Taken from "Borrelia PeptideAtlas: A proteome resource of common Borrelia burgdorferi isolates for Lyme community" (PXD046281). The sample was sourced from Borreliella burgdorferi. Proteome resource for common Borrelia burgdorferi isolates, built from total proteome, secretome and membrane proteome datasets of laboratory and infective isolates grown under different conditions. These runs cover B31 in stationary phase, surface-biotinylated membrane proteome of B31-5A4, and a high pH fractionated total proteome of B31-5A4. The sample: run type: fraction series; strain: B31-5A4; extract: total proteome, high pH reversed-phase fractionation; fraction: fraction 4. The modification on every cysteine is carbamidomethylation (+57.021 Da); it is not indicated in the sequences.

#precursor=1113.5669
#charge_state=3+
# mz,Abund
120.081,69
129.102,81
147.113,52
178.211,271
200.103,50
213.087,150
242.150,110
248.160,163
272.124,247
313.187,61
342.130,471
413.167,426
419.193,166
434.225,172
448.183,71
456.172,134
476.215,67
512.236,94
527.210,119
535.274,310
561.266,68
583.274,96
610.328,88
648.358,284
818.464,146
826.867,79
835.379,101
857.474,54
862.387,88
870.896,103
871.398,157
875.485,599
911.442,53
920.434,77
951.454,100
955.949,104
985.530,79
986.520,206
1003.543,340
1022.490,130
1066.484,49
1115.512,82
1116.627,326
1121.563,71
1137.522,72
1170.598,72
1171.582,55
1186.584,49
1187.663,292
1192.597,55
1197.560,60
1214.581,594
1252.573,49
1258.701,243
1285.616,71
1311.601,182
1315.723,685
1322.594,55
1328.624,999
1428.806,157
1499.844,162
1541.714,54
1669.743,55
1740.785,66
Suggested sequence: [Acetyl]-DIFGQDPN[Deamidated]KGVNPDEAVAIGAAIQGGILTGETK (prob. 85%) or [Acetyl]-DIFGQ[Deamidated]DPNKGVNPDEAVAIGAAIQGGILTGETK (prob. 10%)
Too few site-determining ions to place the modification firmly.
PTMs: acetylation on the N-terminus and deamidation on N8 | Molecular formula: C145H232N38O52 | Theoretical neutral mass: 3337.6678 Da | Mass error: +3.3 ppm | Bond coverage: 19 of 32 | Neutral mass: 3337.679 Da
Peaks accounted for, taking the likeliest candidate: 120.081 is immonium F, 129.102 is y(1)-H2O, 147.113 is y(1), 200.103 is GAA internal, 213.087 is DP internal, 242.150 is IQ internal, 248.160 is y(2), 313.187 is AIQ internal, 342.130 is PDE internal, 413.167 is PDEA internal, 434.225 is y(4), 448.183 is FGQD internal, 456.172 is QDPN[Deamidated] internal, 512.236 is PDEAV internal, 535.274 is y(5), 583.274 is PDEAVA internal, 648.358 is y(6), 818.464 is y(8), 826.867 is b(15)-NH3++, 835.379 is b(15)++, 857.474 is y(9)-H2O, 862.387 is b(16)-NH3++, 870.896 is b(16)++, 871.398 is b(16)++ isotope, 875.485 is y(9), 920.434 is b(17)++, 955.949 is b(18)++, 985.530 is y(10)-H2O, 986.520 is y(10)-NH3, 1003.543 is y(10), 1115.512 is b(10), 1116.627 is y(11), 1186.584 is a(11), 1187.663 is y(12), 1214.581 is b(11), 1258.701 is y(13), 1311.601 is b(12)-NH3, 1315.723 is y(14), 1328.624 is b(12), 1428.806 is y(15), 1499.844 is y(16), 1669.743 is b(15), 1740.785 is b(16)